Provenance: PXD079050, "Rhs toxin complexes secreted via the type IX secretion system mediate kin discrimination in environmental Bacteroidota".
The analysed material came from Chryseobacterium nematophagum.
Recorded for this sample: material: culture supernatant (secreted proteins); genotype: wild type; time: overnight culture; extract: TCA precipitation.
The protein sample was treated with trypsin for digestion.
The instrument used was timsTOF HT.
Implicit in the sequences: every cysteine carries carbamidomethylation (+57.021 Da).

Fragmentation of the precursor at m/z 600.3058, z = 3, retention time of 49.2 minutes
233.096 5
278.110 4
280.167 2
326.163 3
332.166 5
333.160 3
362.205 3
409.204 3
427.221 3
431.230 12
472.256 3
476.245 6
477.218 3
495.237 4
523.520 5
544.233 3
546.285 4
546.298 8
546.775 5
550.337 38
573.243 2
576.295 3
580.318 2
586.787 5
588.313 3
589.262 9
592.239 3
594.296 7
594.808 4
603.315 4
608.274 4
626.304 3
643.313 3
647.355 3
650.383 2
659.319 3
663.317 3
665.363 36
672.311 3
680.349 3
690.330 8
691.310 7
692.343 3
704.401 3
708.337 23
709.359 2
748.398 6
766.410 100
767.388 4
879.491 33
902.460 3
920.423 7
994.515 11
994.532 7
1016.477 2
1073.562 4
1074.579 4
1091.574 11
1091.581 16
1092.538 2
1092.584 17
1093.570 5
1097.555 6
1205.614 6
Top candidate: TMVVYNPDITN[Deamidated]YIVR
Confidence in the match: 0.99
Formula: C81H127N19O25S
Monoisotopic mass: 1797.8971 Da
Matched intensity: 67%
Bond coverage: 10 of 14
Ion assignments: 766.410 = y_6, 550.337 = y_4, 665.363 = y_5, 879.491 = y_7, 708.337 = b_6, 431.230 = b_4, 994.515 = y_8, 1091.574 = y_9, 690.330 = b_6-H2O, 920.423 = b_8, 594.296 = b_5, 691.310 = b_6-NH3, 748.398 = y_6-H2O, 1205.614 = y_10, 332.166 = b_3, 233.096 = b_2, 603.315 = y_10++, 546.285 = y_9++, 594.808 = y_10-NH3++, 1073.562 = y_9-H2O, 362.205 = internal VVY, 576.295 = b_5-H2O, 680.349 = a_6, 427.221 = internal PDIT, 1016.477 = b_9-NH3